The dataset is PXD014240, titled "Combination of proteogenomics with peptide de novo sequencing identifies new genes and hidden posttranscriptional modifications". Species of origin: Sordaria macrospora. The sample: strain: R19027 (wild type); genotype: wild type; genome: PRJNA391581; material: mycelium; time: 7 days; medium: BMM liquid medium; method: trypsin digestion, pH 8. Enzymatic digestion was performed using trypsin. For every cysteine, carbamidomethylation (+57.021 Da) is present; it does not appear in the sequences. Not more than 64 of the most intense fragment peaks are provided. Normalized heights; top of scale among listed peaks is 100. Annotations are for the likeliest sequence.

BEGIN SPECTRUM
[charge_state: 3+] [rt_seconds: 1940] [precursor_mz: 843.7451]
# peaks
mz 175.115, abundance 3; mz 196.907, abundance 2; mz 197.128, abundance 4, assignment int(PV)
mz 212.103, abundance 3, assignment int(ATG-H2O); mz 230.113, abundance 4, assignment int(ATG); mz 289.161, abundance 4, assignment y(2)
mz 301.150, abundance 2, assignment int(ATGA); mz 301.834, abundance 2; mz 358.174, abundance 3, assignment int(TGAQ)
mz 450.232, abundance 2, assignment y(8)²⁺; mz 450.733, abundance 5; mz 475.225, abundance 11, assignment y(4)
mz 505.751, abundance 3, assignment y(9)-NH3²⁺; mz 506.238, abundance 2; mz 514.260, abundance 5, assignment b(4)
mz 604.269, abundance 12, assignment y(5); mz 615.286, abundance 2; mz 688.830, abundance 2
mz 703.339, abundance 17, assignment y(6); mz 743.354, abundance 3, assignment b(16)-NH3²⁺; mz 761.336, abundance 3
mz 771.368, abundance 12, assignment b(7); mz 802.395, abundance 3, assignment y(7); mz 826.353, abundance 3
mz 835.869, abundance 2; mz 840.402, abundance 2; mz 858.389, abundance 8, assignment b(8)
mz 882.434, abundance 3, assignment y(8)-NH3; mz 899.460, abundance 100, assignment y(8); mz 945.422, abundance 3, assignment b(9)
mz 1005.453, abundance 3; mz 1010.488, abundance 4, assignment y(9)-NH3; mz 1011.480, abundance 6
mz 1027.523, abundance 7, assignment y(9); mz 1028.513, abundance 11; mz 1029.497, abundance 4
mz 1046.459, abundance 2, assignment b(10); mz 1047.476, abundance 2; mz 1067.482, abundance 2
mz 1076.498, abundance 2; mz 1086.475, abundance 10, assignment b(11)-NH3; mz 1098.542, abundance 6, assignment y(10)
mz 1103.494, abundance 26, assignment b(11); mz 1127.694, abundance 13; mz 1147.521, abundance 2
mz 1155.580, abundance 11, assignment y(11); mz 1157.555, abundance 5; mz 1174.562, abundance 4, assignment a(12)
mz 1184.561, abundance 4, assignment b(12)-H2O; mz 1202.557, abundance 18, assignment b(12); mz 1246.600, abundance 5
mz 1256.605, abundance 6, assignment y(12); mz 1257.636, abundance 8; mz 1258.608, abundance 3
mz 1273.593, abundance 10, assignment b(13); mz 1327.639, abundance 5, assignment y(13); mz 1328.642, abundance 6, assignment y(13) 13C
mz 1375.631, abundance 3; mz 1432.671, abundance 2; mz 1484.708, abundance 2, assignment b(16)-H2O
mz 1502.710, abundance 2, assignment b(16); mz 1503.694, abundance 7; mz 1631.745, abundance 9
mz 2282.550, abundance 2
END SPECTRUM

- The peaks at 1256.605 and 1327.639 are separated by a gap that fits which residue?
  The gap comes to 71.034. The residue that fits is alanine (A), residue mass 71.037.

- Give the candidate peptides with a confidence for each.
  RLEDEGASSTGVATGAQPVVEGENR 0.99